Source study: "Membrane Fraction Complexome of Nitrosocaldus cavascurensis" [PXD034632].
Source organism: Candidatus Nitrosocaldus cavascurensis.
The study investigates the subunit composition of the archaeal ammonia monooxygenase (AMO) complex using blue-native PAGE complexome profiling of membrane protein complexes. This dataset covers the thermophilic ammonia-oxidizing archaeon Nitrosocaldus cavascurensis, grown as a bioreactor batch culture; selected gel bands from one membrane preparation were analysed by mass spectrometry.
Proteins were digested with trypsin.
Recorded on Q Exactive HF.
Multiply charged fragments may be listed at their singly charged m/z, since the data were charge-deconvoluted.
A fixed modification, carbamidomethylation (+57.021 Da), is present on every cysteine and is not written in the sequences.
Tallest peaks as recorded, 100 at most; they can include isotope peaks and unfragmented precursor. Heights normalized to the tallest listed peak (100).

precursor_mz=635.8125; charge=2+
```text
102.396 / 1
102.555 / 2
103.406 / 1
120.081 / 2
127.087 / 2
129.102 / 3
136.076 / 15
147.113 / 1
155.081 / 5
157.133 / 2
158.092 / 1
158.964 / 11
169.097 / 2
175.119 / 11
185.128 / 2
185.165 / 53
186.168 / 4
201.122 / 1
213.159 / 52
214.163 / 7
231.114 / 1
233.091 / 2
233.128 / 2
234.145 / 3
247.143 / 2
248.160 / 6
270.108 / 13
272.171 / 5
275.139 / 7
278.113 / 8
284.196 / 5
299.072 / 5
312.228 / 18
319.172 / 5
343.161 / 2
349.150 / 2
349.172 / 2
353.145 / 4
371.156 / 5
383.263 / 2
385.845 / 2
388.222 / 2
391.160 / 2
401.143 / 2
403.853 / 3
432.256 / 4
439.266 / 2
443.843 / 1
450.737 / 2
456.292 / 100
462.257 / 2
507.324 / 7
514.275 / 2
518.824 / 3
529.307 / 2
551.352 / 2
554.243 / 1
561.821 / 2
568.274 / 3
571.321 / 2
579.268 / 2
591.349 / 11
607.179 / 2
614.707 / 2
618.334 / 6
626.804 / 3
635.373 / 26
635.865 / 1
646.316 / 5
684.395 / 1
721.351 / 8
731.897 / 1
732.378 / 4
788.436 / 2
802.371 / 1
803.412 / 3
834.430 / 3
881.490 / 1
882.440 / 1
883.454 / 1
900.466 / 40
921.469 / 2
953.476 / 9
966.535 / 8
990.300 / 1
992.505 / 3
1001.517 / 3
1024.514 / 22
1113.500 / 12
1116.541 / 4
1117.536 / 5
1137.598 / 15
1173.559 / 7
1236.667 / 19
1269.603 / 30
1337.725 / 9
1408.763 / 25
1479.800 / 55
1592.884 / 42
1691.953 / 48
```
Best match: PGDTPANWIGSR, 90%
Modifications: none; Molecular formula: C55H83N17O18; Theoretical neutral mass: 1269.6102 Da; Precursor mass error: +0.2 ppm; Intensity explained: 15%; Bonds covered: 10 of 11; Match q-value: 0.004; From protein: Putative Surface associated S-layer protein (NCAV_0187, A0A2K5AP30); Location: 711-722; Stretches of unproven order: G10-S11
Identified fragments:
ion	m/z
a2	127.087
b2	155.081
y1-NH3	158.092
y1	175.119
b3	270.108
y3	319.172
a4	343.161
b4-H2O	353.145
b4	371.156
y4	432.256
y8++	450.737
y5	618.334
p-H2O++	626.804
y6	732.378
y7	803.412
y8	900.466
y9	1001.517
y10	1116.541
y10 isotope	1117.536
y11	1173.559